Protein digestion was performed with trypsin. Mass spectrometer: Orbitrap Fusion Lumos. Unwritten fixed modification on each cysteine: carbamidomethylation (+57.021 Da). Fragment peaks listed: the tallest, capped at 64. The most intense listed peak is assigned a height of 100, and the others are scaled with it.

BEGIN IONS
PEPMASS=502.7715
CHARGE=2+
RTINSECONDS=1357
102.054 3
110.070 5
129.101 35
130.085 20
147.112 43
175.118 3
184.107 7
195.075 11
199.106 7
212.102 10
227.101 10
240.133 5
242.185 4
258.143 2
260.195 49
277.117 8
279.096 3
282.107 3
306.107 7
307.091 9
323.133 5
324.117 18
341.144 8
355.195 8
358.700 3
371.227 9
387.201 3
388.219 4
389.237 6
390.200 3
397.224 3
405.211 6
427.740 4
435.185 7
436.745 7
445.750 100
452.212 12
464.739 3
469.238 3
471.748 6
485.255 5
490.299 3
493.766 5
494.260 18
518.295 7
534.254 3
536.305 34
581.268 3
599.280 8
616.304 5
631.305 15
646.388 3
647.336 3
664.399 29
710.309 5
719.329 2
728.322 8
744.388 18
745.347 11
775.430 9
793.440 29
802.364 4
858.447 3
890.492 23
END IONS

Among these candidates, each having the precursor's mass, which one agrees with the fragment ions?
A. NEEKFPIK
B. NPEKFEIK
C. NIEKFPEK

Answer: B

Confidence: 99%
Peak annotations: 445.750 is y7²⁺ | 260.195 is y2 | 147.112 is y1 | 129.101 is y1-H2O | 536.305 is y4 | 793.440 is y6 | 664.399 is y5 | 890.492 is y7 | 130.085 is y1-NH3 | 494.260 is p-NH3²⁺ | 324.117 is b3-NH3 | 744.388 is int PEKFEI | 631.305 is int PEKFE | 452.212 is b4-NH3 | 745.347 is b6 | 195.075 is b2-NH3 | 227.101 is int PE | 212.102 is b2 | 371.227 is y3-H2O | 775.430 is y6-H2O | 341.144 is b3 | 599.280 is b5-NH3 | 355.195 is int PEK | 728.322 is b6-NH3 | 277.117 is int FE | 436.745 is y7-H2O²⁺ | 184.107 is a2 | 199.106 is int PE-CO | 518.295 is y4-H2O | 389.237 is y3 | 405.211 is int EKF | 616.304 is b5 | 240.133 is int EK-H2O | 493.766 is p-H2O²⁺ | 323.133 is b3-H2O | 388.219 is y6-H2O²⁺ | 242.185 is y2-H2O | 102.054 is imm E | 534.254 is int EKFE | 469.238 is b4 | 390.200 is int FEI | 387.201 is int EKF-H2O | 397.224 is y6²⁺ | 646.388 is y5-H2O | 258.143 is int EK